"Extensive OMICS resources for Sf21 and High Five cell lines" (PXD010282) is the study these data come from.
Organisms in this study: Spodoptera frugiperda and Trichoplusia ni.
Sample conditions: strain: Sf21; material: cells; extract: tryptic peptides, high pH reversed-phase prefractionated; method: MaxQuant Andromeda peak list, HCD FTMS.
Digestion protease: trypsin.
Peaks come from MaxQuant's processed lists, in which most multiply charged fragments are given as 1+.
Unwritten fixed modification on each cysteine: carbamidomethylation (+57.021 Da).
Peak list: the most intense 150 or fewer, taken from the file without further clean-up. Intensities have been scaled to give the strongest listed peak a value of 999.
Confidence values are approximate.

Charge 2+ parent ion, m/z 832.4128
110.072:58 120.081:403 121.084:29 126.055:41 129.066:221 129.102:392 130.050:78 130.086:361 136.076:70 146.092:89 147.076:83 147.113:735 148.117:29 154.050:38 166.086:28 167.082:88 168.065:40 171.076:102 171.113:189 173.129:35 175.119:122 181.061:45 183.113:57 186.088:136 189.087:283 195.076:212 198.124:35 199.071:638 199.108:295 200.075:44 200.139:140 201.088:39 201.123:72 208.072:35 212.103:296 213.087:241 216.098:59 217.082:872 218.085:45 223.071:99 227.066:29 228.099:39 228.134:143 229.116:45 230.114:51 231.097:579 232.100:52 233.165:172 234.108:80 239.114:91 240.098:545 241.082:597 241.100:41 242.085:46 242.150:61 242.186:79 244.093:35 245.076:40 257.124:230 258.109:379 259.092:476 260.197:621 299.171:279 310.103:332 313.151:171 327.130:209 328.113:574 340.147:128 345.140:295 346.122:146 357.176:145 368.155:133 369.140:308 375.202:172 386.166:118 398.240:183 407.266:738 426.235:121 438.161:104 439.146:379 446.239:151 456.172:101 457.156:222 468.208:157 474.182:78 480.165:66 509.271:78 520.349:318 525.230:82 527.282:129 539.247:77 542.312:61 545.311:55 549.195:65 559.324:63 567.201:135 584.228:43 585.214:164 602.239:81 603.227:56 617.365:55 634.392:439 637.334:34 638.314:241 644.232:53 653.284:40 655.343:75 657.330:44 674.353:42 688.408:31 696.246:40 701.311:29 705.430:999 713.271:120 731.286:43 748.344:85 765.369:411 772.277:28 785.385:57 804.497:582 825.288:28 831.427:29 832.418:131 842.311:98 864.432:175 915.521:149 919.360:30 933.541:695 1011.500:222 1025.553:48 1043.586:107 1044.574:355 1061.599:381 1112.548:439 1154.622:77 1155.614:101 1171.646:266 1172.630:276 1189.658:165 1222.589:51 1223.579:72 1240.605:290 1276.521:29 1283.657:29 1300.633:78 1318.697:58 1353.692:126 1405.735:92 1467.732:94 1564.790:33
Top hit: EESEQQEVANLFLK, very strong, 99%
Modified residues: none
Mass error: +0.6 ppm
Backbone bonds with an ion: 12 of 13
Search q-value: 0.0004
Order taken from the database: none
Peak labels:
  705.430 y6
  217.082 internal-ES
  407.266 y3
  147.113 y1
  933.541 y8
  199.071 internal-ES-H2O
  260.197 y2
  241.082 b2-H2O
  804.497 y7
  231.097 a2
  328.113 b3-H2O
  240.098 internal-EQ-H2O
  259.092 b2
  634.392 y5
  120.081 immonium F
  129.102 y1-H2O
  1061.599 y9
  258.109 internal-EQ
  130.086 y1-NH3
  1044.574 y9-NH3
  520.349 y4
  345.140 internal-SEQ
  189.087 internal-ES-CO
  299.171 internal-ANL
  1172.630 y10-NH3
  1171.646 y10-H2O
  257.124 internal-QQ
  457.156 b4-H2O
  327.130 internal-SEQ-H2O
  171.113 internal-VA
  398.240 internal-VANL
  375.202 internal-NLF
  1189.658 y10
  585.214 b5-H2O
  446.239 internal-ANLF
  346.122 b3
  357.176 internal-QEV
  228.134 internal-NL
  200.139 internal-NL-CO
  186.088 internal-AN
  368.155 internal-EQQ-H2O
  832.418 prec++
  713.271 b6-H2O
  386.166 internal-EQQ
  1043.586 y9-H2O
  842.311 b7-H2O
  1405.735 y12
  242.186 y2-H2O
  474.182 internal-ESEQ
  201.123 internal-EV-CO
  1318.697 y11
  603.227 b5
  617.365 y5-NH3
  232.100 a2 isotope
  230.114 internal-EQ-CO
  242.085 b2-H2O isotope
  229.116 internal-EV
  218.085 internal-ES isotope
  200.075 internal-ES-H2O isotope
  731.286 b6
  241.100 internal-EQ-H2O isotope
  688.408 y6-NH3
  148.117 y1 isotope
  121.084 immonium F isotope